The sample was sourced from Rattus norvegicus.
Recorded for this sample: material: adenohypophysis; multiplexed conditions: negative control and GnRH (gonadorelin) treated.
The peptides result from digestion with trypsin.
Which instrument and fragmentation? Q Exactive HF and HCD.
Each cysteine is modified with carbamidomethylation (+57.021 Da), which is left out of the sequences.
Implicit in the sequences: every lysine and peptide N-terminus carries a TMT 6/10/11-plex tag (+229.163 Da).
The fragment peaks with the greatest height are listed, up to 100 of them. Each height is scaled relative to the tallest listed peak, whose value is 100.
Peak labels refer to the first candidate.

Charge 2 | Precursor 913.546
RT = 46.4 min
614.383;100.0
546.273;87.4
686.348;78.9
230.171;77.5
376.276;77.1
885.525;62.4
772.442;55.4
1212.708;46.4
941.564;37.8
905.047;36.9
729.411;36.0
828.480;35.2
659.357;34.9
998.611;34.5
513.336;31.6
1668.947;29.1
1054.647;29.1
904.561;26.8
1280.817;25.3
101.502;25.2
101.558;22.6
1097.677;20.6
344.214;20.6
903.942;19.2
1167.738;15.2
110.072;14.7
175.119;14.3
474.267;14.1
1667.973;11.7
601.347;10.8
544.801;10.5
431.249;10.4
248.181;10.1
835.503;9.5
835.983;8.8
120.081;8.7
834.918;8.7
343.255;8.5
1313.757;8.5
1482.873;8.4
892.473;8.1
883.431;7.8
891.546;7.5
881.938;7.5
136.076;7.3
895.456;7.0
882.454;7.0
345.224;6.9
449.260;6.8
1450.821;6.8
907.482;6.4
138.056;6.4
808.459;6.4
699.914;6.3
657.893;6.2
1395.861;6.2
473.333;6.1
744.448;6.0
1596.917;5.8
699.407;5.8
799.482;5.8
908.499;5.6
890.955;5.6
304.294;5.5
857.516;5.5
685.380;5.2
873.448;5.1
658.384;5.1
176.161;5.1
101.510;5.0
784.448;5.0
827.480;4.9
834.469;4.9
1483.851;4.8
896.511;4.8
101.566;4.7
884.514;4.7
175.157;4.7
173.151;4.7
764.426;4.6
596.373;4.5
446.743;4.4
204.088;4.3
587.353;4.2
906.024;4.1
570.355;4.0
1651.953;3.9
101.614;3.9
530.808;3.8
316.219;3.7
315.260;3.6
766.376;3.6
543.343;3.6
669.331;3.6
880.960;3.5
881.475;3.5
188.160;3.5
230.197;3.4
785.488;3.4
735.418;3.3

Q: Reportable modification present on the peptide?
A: Nope.

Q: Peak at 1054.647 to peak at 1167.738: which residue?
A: It works out to 113.091, which fits leucine or isoleucine (L/I) (residue mass 113.084).

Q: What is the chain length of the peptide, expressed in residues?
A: 12 residues in total.

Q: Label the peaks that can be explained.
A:
- y1+ +K, 376.276
- y2+ +H, 513.336
- y3+ +T, 614.383
- y4+ +D, 729.411
- y5+ +V, 828.480
- y6+ +L, 941.564
- y7+ +L, 1054.647
- y8+ +L, 1167.738
- y9+ +L, 1280.817
- y11+ +SD, 1482.873
- b1+ +N, 344.214
- b2+ +S, 431.249
- b3+ +D, 546.273
- b4+ +L, 659.357
- b5+ +L, 772.442
- b6+ +L, 885.525
- b7+ +L, 998.611
- b8+ +V, 1097.677
- b9+ +D, 1212.708
- b10+ +T, 1313.757
- b11+ +H, 1450.821
- y3-H2O+, 596.373
- a1+, 316.219
- a5+, 744.448
- imm H, 110.072
- tag ion, 230.171

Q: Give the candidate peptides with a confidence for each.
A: NSDLLLLVDTHK [99%]